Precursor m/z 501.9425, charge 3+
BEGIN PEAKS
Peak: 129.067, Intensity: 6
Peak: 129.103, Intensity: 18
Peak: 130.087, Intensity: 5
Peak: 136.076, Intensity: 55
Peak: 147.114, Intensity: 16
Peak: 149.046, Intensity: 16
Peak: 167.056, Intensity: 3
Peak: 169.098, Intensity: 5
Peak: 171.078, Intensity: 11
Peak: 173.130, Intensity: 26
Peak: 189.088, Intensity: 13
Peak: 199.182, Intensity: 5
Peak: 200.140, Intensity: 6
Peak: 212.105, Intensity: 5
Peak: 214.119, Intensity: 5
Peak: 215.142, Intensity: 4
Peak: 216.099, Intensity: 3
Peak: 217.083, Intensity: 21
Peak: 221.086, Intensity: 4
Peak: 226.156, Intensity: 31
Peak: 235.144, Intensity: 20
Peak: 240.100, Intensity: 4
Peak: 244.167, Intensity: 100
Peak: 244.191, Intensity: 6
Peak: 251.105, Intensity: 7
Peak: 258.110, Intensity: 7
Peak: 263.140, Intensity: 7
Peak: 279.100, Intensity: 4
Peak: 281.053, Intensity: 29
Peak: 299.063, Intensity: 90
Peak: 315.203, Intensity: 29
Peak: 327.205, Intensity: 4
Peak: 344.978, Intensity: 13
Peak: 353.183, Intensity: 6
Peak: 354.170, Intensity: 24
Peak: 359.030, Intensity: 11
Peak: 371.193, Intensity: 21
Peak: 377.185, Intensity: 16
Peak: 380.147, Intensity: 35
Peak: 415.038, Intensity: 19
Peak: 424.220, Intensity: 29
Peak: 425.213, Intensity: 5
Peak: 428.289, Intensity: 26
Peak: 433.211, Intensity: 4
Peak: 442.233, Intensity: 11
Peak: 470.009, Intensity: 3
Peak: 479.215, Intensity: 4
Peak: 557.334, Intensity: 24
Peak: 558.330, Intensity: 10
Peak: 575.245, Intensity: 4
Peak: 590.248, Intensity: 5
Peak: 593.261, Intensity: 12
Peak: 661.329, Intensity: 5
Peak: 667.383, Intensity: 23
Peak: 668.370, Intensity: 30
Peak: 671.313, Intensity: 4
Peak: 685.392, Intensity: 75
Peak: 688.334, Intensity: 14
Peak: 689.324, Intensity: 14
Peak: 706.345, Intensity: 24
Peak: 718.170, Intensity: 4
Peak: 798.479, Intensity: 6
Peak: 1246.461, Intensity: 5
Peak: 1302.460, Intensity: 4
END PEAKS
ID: TDYVNLIQELAPK - 99%
Formula: C68H110N16O22 | Monoisotopic mass: 1502.7981 Da | Precursor mass error: +5.1 ppm | Intensity explained: 66% | Backbone bonds with an ion: 11 of 12 | Protein match: Cerebral dopamine neurotrophic factor (CDNF, Q49AH0) | Species: Homo sapiens | Precursor neutral mass: 1502.806 Da | Stretches of unproven order: T1-D2
Fragment annotation:
* 147.114 = y1
* 244.167 = y2
* 315.203 = y3
* 428.289 = y4
* 557.334 = y5
* 685.392 = y6
* 798.479 = y7
* 217.083 = b2
* 380.147 = b3
* 479.215 = b4
* 593.261 = b5
* 706.345 = b6
* 129.103 = y1-18
* 130.087 = y1-17
* 226.156 = y2-18
* 667.383 = y6-18
* 668.370 = y6-17
* 575.245 = b5-18
* 688.334 = b6-18
* 689.324 = b6-17
* 189.088 = a2
* 169.098 = AP internal
* 214.119 = VN internal
* 235.144 = YV-28 internal
* 240.100 = QE-18 internal
* 251.105 = DY-28 internal
* 258.110 = QE internal
* 263.140 = YV internal
* 279.100 = DY internal
* 327.205 = VNL internal
* 353.183 = IQE-18 internal
* 371.193 = IQE internal
* 377.185 = YVN internal
* 442.233 = QELA internal
* 136.076 = imm. Y

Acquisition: The sample was taken from Homo sapiens. Proteolytic enzyme: trypsin. Peptides were fragmented with HCD.